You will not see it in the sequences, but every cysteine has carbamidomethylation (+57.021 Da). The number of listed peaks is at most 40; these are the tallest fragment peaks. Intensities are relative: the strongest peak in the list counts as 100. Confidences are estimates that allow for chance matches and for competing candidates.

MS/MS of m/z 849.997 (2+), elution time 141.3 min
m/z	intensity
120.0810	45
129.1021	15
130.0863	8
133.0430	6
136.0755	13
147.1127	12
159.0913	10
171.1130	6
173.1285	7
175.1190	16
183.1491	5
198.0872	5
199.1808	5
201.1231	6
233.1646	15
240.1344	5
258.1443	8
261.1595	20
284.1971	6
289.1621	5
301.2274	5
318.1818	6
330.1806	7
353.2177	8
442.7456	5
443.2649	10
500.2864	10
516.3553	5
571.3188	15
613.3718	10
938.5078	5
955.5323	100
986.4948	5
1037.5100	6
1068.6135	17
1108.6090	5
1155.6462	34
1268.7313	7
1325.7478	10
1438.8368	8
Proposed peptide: FLLGLSLPTNQNLLR
How sure: 0.99
Formula: C78H131N21O21
Calculated monoisotopic mass: 1697.9828 Da
Backbone bonds with an ion: 7 of 14
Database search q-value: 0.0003
Neutral mass: 1697.979 Da
Stretches of unproven order: F1-L2, P8-L14
Fragment matches:
- imm(F), 120.0810
- internal LG, 171.1130
- internal LS-CO, 173.1285
- y1, 175.1190
- internal LS, 201.1231
- a2, 233.1646
- internal GLS-H2O, 240.1344
- internal GLS, 258.1443
- b2, 261.1595
- internal LLG, 284.1971
- b6-H2O, 613.3718
- y8-NH3, 938.5078
- y8, 955.5323
- y9, 1068.6135
- y10, 1155.6462
- y11, 1268.7313
- y12, 1325.7478
- y13, 1438.8368

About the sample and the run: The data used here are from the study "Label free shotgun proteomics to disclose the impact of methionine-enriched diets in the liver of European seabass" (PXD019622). The origin of the sample is Dicentrarchus labrax. Sample details: material: liver; time: 85 days of feeding. Peptides were generated by digestion with trypsin. Tandem mass spectra were obtained on Q Exactive.